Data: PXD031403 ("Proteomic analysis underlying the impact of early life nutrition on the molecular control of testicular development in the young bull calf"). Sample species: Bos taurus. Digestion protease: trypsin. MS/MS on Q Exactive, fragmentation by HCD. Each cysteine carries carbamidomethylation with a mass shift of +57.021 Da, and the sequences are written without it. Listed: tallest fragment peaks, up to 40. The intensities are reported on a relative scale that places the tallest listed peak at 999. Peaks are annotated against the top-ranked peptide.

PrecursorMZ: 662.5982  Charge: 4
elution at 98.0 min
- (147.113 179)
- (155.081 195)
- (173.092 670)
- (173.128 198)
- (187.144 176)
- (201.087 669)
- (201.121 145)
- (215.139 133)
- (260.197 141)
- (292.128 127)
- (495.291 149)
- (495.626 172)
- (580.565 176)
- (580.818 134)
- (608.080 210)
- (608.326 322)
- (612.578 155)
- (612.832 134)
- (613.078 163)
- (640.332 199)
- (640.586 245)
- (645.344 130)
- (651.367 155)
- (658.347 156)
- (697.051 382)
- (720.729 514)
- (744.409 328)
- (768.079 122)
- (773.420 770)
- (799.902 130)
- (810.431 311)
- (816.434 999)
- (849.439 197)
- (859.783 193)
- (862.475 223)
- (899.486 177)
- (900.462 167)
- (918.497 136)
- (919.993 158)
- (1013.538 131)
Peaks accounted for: 147.113 (y1), 173.092 (a2), 201.087 (b2), 260.197 (y2), 495.291 (y12^3), 495.626 (y12^3 isotope), 612.578 (y21^4), 612.832 (y21^4 isotope), 613.078 (y21^4 2nd isotope), 651.367 (y16^3), 658.347 (parent-NH3^4), 697.051 (y17^3), 720.729 (y18^3), 744.409 (y19^3), 773.420 (y20^3), 862.475 (y14-H2O^2)
What it could be:
1) AEESAAHLPEEIRRLEEELGQLK (99%)
Modifications: none | Matched intensity: 49% | Cleavages seen: 9 of 22 | Protein: Cytoskeleton associated protein 4 (CKAP4, F1ME65) | Stretches of unproven order: A1-E2, L8-E11, I12-Q21